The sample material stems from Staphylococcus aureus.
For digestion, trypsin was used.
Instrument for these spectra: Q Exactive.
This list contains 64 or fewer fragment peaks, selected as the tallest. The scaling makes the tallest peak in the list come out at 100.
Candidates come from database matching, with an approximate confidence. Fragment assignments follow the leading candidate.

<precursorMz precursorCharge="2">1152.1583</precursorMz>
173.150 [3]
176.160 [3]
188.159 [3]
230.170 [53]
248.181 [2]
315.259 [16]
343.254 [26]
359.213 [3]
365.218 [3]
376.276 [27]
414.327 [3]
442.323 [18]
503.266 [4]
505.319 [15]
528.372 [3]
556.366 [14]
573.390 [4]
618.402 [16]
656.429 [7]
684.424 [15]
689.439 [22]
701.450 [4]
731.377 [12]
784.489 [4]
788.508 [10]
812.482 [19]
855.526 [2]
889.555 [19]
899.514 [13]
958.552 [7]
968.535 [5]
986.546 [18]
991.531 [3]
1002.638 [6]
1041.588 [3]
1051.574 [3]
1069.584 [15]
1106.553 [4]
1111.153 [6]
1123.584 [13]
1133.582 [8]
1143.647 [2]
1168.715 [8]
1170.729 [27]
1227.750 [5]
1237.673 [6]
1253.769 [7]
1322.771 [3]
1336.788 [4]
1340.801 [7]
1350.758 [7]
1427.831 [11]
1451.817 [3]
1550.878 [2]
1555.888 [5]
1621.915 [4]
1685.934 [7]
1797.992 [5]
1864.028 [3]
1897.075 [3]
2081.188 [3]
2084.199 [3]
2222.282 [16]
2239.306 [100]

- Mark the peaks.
  cleaved tag at 230.170, a1 at 315.259, b1 at 343.254, y1 at 376.276, a2 at 414.327, b2 at 442.323, y2 at 505.319, a3 at 528.372, b3 at 556.366, y3 at 618.402, a4 at 656.429, b4 at 684.424, y4 at 689.439, a5 at 784.489, y5 at 788.508, b5 at 812.482, y6 at 889.555, b6 at 899.514, a7 at 958.552, b7-H2O at 968.535, b7 at 986.546, y7 at 1002.638, b8-CH4SO at 1069.584, b8 at 1133.582, prec-NH3 2+ at 1143.647, y9 at 1170.729, b10-CH4SO at 1237.673, y10-CH4SO at 1253.769, y11-CH4SO at 1340.801, b11-CH4SO at 1350.758, y12-CH4SO at 1427.831, b13-CH4SO at 1550.878, y13-CH4SO at 1555.888, b14-CH4SO at 1621.915, y15-CH4SO at 1797.992, b16-CH4SO at 1864.028

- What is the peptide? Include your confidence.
  (+229.16)-IVNQQSSM(+15.99)PAITVALEK(+229.16) 0.99

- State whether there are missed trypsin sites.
  Zero.